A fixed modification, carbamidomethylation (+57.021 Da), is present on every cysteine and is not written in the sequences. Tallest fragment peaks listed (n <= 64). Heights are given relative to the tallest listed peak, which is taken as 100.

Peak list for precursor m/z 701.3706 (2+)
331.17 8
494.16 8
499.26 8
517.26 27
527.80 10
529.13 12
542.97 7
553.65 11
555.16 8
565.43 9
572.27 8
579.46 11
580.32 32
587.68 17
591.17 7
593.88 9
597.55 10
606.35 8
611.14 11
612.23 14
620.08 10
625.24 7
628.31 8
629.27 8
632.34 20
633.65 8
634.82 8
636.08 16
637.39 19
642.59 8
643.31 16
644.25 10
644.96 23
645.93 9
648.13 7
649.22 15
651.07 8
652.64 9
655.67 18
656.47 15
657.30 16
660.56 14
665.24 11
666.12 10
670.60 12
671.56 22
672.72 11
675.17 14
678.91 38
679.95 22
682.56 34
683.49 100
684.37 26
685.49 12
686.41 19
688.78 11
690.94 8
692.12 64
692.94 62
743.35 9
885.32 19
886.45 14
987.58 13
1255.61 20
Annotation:
517.26  y4
632.34  y5 +D
987.58  y8 +NIQ
580.32  y10++ +GD
644.96  y11++ +E
529.13  b5
885.32  b8 +IQD
1255.61  b11 +KNK
499.26  y4-H2O
743.35  y6-NH3
542.97  y9-H2O++
625.24  b6-NH3
692.12  precursor-H2O++
Candidates, best first:
* LEGDNIQDKNKK (near certain)
Mods: none
Molecular formula: C58H100N18O22
Error: +0.5 ppm
Intensity explained: 25%
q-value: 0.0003
From protein: Staphylococcal nuclease domain-containing protein 1 (Snd1, Q78PY7)
Residues: 378-389
Species: Mus musculus
Measured neutral mass: 1400.727 Da
Stretches of unproven order: G3-D4, I6-Q7, K9-K11

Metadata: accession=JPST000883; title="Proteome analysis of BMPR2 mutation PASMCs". The sample derives from Mus musculus. Conditions of this sample: material: pulmonary artery smooth muscle cells; treatment: hypoxia. Digest: trypsin. Measured on Orbitrap Fusion ETD. MS2 resolution: low (0.5 m/z tolerance).